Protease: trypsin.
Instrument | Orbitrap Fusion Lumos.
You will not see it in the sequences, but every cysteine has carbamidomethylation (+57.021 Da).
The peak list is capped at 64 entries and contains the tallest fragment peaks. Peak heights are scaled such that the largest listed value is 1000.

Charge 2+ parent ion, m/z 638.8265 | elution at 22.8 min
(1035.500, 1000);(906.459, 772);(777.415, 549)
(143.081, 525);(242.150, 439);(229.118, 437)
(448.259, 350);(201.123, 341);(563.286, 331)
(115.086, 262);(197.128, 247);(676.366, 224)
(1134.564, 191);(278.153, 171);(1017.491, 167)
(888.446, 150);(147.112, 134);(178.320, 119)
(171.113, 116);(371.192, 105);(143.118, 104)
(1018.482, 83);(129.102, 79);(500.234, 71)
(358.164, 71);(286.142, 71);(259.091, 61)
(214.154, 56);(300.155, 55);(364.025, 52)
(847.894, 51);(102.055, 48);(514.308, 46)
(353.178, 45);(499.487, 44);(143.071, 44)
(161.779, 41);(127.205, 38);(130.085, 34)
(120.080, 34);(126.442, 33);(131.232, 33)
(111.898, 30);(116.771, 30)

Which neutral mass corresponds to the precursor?
Subtract 1.00728 from the m/z and multiply the result by 2: 1275.638 Da.

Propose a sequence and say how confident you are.
- AAVEETIDGLMK (99%)

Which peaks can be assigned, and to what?
ion	m/z
E immonium	102.055
a2+	115.086
y1-H2O+	129.102
y1-NH3+	130.085
b2+	143.081
int AV-CO	143.118
y1+	147.112
int AV	171.113
int VE-CO	201.123
a3+	214.154
int VE	229.118
b3+	242.150
int EE	259.091
y2+	278.153
int AVE	300.155
b4-H2O+	353.178
b4+	371.192
y4+	448.259
b5+	500.234
y5+	563.286
y6+	676.366
y7+	777.415
y8-H2O+	888.446
y8+	906.459
y9-H2O+	1017.491
y9-NH3+	1018.482
y9+	1035.500
y10+	1134.564